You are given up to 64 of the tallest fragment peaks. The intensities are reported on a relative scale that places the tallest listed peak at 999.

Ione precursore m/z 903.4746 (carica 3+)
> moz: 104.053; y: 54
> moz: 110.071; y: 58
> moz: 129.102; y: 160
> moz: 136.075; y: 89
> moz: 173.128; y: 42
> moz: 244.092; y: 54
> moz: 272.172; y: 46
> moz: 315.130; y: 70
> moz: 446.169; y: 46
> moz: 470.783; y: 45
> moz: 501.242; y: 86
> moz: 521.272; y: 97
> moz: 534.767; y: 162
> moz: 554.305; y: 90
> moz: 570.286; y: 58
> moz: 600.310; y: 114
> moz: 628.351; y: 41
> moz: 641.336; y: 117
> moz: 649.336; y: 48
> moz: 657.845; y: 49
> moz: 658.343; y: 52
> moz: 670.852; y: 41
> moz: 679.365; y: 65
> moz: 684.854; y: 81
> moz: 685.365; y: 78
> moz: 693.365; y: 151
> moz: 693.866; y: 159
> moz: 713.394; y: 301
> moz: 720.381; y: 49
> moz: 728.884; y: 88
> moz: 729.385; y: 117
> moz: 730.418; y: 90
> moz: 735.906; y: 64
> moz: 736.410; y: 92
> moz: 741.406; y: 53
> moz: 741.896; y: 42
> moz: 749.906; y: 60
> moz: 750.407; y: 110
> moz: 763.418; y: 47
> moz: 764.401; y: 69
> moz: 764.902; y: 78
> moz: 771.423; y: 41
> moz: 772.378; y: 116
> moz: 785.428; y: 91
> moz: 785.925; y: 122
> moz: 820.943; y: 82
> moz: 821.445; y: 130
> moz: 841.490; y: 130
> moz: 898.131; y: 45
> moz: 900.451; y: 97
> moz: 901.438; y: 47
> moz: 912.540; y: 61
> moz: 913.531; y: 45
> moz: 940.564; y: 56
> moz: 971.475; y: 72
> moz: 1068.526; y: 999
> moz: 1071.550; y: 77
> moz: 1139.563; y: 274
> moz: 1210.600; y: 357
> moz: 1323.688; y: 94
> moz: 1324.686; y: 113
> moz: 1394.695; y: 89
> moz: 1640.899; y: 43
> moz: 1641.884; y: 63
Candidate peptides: {"AGRTDVLKVMNEAIAAPAQMSPNAPR": 0.99}
Calculated monoisotopic mass: 2707.3898 Da
Cleavages seen: 15 of 25
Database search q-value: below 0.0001
Species: Akkermansia muciniphila
Neutral mass: 2707.402 Da
Order not fixed by the main ion series: A1-D5, M10-E12, A18-Q19, P22-A24, P25-R26
Matched peaks:
272.172: y2
554.305: y5
641.336: y6
772.378: y7
971.475: y9
1068.526: y10
534.767: y10++
1139.563: y11
570.286: y11++
1210.600: y12
1323.688: y13
501.242: b5
600.310: b6
713.394: b7
841.490: b8
940.564: b9
470.783: b9++
657.845: b12++
693.365: b13++
749.906: b14++
785.428: b15++
820.943: b16++
649.336: b12-NH3++
684.854: b13-NH3++
244.092: int. NE
315.130: int. NEA
446.169: int. MNEA
104.053: M immonium
658.343: b12++ M+1
693.866: b13++ M+1
785.925: b15++ M+1
821.445: b16++ M+1
1324.686: y13 M+1

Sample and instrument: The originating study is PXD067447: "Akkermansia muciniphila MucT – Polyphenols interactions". Organism of origin: Akkermansia muciniphila ATCC BAA-835. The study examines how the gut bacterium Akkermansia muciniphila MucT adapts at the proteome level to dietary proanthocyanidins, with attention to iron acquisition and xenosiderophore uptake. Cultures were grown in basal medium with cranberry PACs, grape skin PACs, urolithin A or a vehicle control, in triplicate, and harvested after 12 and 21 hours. Sample details: strain: MucT (ATCC BAA-835); material: cells; medium: basal medium; treatment: vehicle control; time: 21 h. Peptides were generated by digestion with trypsin. Which instrument and fragmentation? Orbitrap Exploris 480 and HCD.